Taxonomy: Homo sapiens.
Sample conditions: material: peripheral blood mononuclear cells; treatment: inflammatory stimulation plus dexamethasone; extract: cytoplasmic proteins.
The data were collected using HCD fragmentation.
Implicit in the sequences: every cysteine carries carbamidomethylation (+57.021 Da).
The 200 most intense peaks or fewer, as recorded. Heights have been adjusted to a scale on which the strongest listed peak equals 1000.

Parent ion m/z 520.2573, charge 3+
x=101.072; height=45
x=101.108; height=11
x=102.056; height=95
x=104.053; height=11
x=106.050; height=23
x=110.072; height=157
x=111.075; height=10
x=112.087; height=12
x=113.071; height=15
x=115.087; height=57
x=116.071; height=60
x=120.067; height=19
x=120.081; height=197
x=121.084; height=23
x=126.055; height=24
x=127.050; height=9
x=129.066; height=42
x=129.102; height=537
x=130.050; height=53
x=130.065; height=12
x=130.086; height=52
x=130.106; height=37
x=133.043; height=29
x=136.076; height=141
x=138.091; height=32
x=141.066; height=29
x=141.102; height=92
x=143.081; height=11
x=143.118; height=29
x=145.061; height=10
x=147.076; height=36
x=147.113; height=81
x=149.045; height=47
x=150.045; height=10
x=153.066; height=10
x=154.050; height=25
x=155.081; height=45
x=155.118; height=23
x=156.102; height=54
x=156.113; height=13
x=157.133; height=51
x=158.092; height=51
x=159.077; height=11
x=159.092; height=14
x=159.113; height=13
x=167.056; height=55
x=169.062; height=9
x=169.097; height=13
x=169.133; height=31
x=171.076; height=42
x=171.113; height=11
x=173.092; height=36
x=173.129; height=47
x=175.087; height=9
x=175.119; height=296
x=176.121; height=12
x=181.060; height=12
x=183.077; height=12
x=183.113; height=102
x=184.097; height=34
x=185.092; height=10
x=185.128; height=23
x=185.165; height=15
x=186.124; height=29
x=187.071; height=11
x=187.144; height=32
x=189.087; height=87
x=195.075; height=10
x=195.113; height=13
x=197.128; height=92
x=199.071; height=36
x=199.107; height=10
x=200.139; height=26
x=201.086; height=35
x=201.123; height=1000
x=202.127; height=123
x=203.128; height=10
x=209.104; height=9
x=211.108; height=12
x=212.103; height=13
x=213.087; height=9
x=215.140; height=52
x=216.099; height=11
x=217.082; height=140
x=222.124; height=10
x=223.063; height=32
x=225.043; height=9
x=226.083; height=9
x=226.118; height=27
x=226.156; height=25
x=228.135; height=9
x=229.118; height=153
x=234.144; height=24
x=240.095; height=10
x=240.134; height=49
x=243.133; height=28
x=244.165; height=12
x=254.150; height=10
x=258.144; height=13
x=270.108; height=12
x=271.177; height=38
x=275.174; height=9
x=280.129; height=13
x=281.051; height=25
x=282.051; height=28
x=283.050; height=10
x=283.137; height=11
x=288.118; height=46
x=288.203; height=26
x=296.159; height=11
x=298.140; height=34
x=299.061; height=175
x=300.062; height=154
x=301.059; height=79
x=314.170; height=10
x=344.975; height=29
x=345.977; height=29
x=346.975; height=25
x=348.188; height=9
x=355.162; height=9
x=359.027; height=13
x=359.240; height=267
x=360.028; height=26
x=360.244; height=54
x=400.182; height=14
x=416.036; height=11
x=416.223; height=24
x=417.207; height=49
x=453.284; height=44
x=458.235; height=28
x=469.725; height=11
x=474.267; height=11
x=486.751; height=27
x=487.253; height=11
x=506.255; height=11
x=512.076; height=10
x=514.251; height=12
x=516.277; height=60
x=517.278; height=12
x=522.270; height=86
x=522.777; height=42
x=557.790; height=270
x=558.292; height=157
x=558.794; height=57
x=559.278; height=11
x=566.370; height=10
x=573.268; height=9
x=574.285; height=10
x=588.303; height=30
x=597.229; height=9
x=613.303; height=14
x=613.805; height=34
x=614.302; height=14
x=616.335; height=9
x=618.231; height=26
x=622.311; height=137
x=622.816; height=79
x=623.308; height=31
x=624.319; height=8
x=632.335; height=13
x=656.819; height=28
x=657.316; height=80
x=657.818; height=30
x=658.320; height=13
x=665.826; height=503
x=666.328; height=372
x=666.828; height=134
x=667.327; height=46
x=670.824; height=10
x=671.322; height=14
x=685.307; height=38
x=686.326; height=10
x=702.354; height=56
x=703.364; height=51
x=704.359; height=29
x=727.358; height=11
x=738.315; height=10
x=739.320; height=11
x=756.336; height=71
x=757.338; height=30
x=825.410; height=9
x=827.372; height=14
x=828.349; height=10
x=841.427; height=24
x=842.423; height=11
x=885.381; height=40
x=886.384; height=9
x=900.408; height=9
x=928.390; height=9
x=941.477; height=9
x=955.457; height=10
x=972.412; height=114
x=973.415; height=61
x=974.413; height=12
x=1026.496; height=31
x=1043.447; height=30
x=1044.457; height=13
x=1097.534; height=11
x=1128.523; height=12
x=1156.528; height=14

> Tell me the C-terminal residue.
R = arginine.

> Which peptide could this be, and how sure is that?
DLSEAANRNNDALR 0.99

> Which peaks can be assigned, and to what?
175.12 y1, 288.20 y2, 359.24 y3, 474.27 y4, 702.35 y6, 486.75 y8++, 522.27 y9++, 557.79 y10++, 622.31 y11++, 665.83 y12++, 229.12 b2, 158.09 y1-NH3, 271.18 y2-NH3, 841.43 y7-NH3, 1097.53 y10-NH3, 613.30 y11-H2O++, 656.82 y12-H2O++, 657.32 y12-NH3++, 211.11 b2-H2O, 298.14 b3-H2O, 201.12 a2, 514.25 parent-H2O+++, 115.09 internal AA-CO, 143.08 internal AA, 157.13 internal AL-CO, 159.08 internal DA-CO, 173.09 internal EA-CO, 183.08 internal EA-H2O, 185.13 internal AL, 187.07 internal DA, 189.09 internal SE-CO, 199.07 internal SE-H2O, 201.09 internal EA, 217.08 internal SE, 270.11 internal SEA-H2O, 288.12 internal SEA, 102.06 immonium E, 112.09 immonium R-NH3, 176.12 y1 isotope, 202.13 a2 isotope, 203.13 a2 2nd isotope, 360.24 y3 isotope, 487.25 y8++ isotope, 558.29 y10++ isotope, 558.79 y10++ 2nd isotope, 622.82 y11++ isotope, 657.82 y12-NH3++ isotope, 658.32 y12-NH3++ 2nd isotope, 666.33 y12++ isotope, 666.83 y12++ 2nd isotope, 667.33 y12++ 3rd isotope, 703.36 y6 isotope, 842.42 y7-NH3 isotope

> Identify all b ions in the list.
b2.

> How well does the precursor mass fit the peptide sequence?
m/z (calc) = 520.2571; error = +0.3 ppm.